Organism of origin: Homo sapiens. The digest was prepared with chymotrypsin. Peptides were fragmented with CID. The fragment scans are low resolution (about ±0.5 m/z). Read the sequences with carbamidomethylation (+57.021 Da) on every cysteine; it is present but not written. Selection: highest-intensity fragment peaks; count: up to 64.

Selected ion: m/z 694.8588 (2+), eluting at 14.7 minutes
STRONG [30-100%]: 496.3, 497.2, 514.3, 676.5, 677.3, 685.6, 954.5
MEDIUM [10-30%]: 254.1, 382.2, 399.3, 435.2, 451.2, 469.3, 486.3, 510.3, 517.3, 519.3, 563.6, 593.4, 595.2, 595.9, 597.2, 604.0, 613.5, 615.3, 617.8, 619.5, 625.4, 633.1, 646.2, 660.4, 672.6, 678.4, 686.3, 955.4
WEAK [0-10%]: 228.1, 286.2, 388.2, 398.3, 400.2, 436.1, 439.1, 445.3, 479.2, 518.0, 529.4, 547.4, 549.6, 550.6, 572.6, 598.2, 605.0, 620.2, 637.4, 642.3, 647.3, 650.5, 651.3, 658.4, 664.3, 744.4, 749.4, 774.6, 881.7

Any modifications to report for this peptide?
The answer is no.

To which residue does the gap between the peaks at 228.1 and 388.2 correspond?
The peaks are 160.1 apart, matching cysteine (C) with carbamidomethylation with residue mass 160.0.

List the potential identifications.
GLGCARPNKPGVY
Probability correct: 99%

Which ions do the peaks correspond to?
y4 435.2, y6 677.3, b3 228.1, b4 388.2, b6 615.3, b9 954.5, y6-NH3 660.4, b6-H2O 597.2, precursor-H2O^2+ 685.6, y4 isotope 436.1, y6 isotope 678.4, b9 isotope 955.4